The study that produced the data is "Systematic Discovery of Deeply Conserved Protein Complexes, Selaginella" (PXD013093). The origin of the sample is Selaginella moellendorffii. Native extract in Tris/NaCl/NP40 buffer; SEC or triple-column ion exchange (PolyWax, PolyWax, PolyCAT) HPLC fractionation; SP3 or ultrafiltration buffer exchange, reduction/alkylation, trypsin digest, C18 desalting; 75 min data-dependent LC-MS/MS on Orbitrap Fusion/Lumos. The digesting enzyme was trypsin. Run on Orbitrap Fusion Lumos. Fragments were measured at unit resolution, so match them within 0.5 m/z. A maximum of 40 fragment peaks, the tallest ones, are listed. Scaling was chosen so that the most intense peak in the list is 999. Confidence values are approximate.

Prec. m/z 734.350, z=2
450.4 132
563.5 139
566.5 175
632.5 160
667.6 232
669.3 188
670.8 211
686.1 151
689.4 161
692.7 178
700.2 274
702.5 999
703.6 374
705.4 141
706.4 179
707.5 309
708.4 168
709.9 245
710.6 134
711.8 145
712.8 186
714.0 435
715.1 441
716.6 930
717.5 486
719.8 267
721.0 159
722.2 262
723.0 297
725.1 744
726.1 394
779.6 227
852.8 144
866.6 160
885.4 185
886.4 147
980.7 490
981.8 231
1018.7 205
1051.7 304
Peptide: TSDLANSSELSTSR
ID confidence: 99%
Other candidates: none in contention
PTMs: none
Formula: C57H98N18O27
Share of listed intensity explained: 26%
Protein match: ARMC9 CTLH-like domain-containing protein (SELMODRAFT_418935, D8S7A0)
Position in protein: 226-239
Taxon: Selaginella moellendorffii
Neutral mass: 1466.685 Da
Order not fixed by the main ion series: T1-L4, S11-R14
Labelled peaks: 450.4 [y(4)] | 563.5 [y(5)] | 689.4 [b(7)] | 692.7 [y(6)] | 725.1 [precursor-H2O++] | 779.6 [y(7)] | 866.6 [y(8)] | 980.7 [y(9)] | 981.8 [y(9) isotope] | 1018.7 [b(10)] | 1051.7 [y(10)]